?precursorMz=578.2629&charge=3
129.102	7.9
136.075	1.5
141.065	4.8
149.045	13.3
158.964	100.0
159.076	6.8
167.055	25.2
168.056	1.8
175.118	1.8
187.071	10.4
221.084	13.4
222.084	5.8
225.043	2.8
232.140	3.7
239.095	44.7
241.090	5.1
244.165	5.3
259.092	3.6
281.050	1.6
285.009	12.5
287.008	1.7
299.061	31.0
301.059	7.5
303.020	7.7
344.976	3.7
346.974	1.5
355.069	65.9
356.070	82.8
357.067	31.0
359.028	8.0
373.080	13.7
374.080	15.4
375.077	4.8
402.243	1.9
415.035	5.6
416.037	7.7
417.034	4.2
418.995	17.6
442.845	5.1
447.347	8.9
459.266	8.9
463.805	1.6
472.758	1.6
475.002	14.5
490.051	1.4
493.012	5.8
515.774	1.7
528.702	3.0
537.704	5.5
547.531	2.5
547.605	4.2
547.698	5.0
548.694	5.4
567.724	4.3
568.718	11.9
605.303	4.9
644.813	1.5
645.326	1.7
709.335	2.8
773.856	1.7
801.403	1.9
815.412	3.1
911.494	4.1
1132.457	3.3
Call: GEEEEESKNNQGGIGR (fairly confident, 90%)
Chemical formula: C67H109N23O31
Error: +0.5 ppm
Share of listed intensity explained: 6%
Backbone bonds with an ion: 9 of 15
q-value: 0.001
Measured neutral mass: 1731.767 Da
Residues whose order the peaks leave open: G1-E2, S7-K8, N9-Q11, G13-I14
Annotated peaks: a2 = 159.076, y1 = 175.118, b2 = 187.071, y2 = 232.140, y4 = 402.243, y5 = 459.266, y10^2+ = 515.774, y12^2+ = 644.813, y13^2+ = 709.335, y14^2+ = 773.856, y8 = 815.412

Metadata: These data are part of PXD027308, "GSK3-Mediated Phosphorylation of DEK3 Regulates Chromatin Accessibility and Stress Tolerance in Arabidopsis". The sample derives from Arabidopsis thaliana. Sample conditions: material: seedling nuclei; time: 10 days old; genotype: DEK3 T313D-GFP (phospho-mimic); treatment: GFP immunoprecipitation; extract: anti-GFP pull-down of cross-linked nuclear extract. The peptides result from digestion with trypsin. Data were collected with HCD fragmentation on Q Exactive.